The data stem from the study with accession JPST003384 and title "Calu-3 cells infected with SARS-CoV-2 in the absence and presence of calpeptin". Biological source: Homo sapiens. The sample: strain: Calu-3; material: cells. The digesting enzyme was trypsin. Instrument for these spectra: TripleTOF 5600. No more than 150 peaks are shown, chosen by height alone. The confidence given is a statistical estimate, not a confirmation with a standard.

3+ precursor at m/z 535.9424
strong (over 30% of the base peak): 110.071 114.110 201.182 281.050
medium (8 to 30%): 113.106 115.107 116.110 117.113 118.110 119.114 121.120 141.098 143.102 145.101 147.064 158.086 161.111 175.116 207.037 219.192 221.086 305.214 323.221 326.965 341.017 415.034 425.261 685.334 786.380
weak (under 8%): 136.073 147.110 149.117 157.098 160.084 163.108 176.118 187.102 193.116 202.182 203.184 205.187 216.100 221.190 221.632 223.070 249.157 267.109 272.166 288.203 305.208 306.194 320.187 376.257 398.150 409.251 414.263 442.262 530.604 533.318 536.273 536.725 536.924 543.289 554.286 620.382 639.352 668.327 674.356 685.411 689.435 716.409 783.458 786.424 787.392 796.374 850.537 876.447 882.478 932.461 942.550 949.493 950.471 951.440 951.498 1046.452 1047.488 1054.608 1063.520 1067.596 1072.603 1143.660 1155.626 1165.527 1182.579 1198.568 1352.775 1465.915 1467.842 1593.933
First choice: (+304.21)-HTNYTMEHIR
Confidence: 99%
PTMs: an iTRAQ 8-plex tag on the N-terminus
Chemical formula: C62[13C]7H108N21[15N]O20S
Matched intensity: 39%
Observed mass: 1604.805 Da
Fragment ions:
110.071	imm(H)
114.110	reporter ion
116.110	reporter ion
121.120	reporter ion
117.113	reporter ion
113.106	reporter ion
115.107	reporter ion
119.114	reporter ion
175.116	y1+
118.110	reporter ion
786.380	y6+
425.261	y3+
685.334	y5+
305.214	tag ion
288.203	y2+
136.073	imm(Y)
442.262	b1+
272.166	b2++
176.118	y1+ M+1
1063.520	y8+
668.327	y5-NH3+
639.352	b3-H2O+
1046.452	y8-NH3+